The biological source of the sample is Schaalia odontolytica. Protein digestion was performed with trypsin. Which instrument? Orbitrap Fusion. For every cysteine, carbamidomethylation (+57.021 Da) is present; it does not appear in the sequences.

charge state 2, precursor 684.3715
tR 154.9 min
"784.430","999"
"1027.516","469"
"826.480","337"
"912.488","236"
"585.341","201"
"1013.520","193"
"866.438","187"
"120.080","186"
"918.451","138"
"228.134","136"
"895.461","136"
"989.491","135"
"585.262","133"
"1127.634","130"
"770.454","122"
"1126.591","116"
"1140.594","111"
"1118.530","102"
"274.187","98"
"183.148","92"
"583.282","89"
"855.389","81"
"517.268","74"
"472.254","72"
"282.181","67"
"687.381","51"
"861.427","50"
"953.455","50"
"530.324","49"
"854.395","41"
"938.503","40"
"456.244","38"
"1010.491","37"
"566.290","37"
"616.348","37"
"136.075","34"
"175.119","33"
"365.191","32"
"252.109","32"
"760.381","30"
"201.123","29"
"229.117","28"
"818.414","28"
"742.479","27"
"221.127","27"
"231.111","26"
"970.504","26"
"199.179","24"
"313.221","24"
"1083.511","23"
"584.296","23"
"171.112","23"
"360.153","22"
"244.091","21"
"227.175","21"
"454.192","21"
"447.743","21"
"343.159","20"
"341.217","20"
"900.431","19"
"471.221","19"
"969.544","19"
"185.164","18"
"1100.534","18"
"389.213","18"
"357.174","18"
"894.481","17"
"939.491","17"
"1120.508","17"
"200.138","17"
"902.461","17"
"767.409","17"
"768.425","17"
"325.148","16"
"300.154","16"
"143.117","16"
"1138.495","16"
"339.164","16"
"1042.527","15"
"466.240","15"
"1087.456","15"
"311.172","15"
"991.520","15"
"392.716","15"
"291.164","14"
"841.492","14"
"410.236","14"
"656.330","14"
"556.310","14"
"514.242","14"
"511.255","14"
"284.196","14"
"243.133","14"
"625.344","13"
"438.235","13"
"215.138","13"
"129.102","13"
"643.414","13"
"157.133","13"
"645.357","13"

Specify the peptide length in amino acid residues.
A total of 13 residues.

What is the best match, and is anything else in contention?
  GGLLDQPAVQDVR (very strong)

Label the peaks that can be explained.
mz,ion
175.119,y1
274.187,y2
389.213,y3
517.268,y4
616.348,y5
687.381,y6
784.430,y7
392.716,y7++
912.488,y8
1027.516,y9
1140.594,y10
228.134,b3
341.217,b4
456.244,b5
584.296,b6
767.409,y7-NH3
894.481,y8-H2O
895.461,y8-NH3
447.743,y8-H2O++
1010.491,y9-NH3
438.235,b5-H2O
566.290,b6-H2O
200.138,a3
313.221,a4
556.310,a6
143.117,internal GL-CO
171.112,internal GL
199.179,internal LL-CO
201.123,internal LD-CO
227.175,internal LL
229.117,internal LD
244.091,internal DQ
284.196,internal GLL
343.159,internal VQD
357.174,internal LDQ